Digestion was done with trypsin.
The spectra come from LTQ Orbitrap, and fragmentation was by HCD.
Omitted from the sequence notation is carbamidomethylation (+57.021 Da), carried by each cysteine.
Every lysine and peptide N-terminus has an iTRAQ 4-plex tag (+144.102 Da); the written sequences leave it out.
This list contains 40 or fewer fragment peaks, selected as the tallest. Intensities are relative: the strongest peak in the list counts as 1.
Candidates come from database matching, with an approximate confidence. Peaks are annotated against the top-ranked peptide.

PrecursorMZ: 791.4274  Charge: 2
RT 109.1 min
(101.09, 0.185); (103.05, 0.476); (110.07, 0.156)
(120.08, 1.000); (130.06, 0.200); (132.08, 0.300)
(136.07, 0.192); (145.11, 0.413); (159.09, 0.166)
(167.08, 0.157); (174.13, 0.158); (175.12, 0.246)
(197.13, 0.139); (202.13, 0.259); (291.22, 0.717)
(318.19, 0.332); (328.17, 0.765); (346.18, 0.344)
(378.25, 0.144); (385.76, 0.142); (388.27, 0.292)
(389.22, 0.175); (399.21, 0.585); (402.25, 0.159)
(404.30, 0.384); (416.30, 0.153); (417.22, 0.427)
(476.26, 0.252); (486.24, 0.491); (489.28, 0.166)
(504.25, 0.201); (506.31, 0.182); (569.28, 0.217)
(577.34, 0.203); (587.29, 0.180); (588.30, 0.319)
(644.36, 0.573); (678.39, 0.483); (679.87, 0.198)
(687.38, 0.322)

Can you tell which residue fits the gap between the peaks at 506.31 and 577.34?
Delta = 71.03; match: alanine (A) (residue mass 71.04).

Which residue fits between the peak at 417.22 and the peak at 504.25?
Taking the difference yields 87.03, in agreement with serine (S), residue mass 87.03.

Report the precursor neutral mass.
1580.840 Da [(m/z − 1.00728) × 2].

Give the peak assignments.
120.08 -> imm(F) | 145.11 -> whole tag | 159.09 -> imm(W) | 174.13 -> a1 | 175.12 -> y1 | 202.13 -> b1 | 318.19 -> a3 | 328.17 -> b3-H2O | 346.18 -> b3 | 389.22 -> a4 | 399.21 -> b4-H2O | 417.22 -> b4 | 476.26 -> a5 | 486.24 -> b5-H2O | 489.28 -> y8^2+ | 504.25 -> b5 | 506.31 -> y4 | 577.34 -> y5 | 587.29 -> b6-H2O | 678.39 -> y6

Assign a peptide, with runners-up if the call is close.
GGSASTWLTAFALR (prob. 0.99)

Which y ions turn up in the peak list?
y1, y4, y5, y6 and y8.

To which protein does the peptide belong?
Complement C5 (C5, P01031), residues 1071 to 1084.